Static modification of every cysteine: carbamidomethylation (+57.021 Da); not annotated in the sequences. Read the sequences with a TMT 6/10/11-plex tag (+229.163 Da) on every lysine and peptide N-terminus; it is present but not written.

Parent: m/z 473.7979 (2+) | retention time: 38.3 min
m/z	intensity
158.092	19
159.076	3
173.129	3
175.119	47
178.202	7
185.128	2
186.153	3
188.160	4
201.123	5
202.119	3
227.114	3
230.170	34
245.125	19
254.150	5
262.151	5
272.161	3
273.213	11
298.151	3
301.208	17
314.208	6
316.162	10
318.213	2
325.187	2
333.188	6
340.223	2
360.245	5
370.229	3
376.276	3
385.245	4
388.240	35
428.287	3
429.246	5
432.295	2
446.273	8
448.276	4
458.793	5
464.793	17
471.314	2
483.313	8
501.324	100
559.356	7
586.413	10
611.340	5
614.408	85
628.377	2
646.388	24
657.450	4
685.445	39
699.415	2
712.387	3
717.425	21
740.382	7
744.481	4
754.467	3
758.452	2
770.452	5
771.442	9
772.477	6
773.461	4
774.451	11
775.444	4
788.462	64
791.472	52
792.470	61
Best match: ASLLASR (confident)
Modified residues: only the fixed ones; Formula: C38[13C]4H76N11[15N]O12; Precursor mass error: +0.2 ppm; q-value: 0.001; Protein: Bile acid-CoA:amino acid N-acyltransferase (Baat, Q91X34); Residues: 178-184; Species: Mus musculus; Order not fixed by the main ion series: none
Identified fragments:
175.119  y1
262.151  y2
333.188  y3
446.273  y4
559.356  y5
646.388  y6
301.208  b1
388.240  b2
501.324  b3
614.408  b4
685.445  b5
772.477  b6
158.092  y1-NH3
245.125  y2-NH3
316.162  y3-NH3
429.246  y4-NH3
628.377  y6-H2O
370.229  b2-H2O
483.313  b3-H2O
754.467  b6-H2O
273.213  a1
360.245  a2
586.413  a4
657.450  a5
744.481  a6
464.793  precursor-H2O 2+
159.076  int. AS
173.129  int. SL-CO
185.128  int. LA
201.123  int. SL
254.150  int. LAS-H2O
272.161  int. LAS
314.208  int. SLL
385.245  int. SLLA
230.170  tag ion

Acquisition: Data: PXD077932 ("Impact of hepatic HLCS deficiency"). The sample was obtained from Mus musculus. Conditions of this sample: run type: fraction series; material: liver; genotype: Hlcs floxed; time: 24 h fasted; tmt mix: eGFP-injected control and iCre-injected Hlcs liver knockout; fraction: 6. Protease used: trypsin. MS2 spectra: HCD, acquired on Orbitrap Fusion Lumos.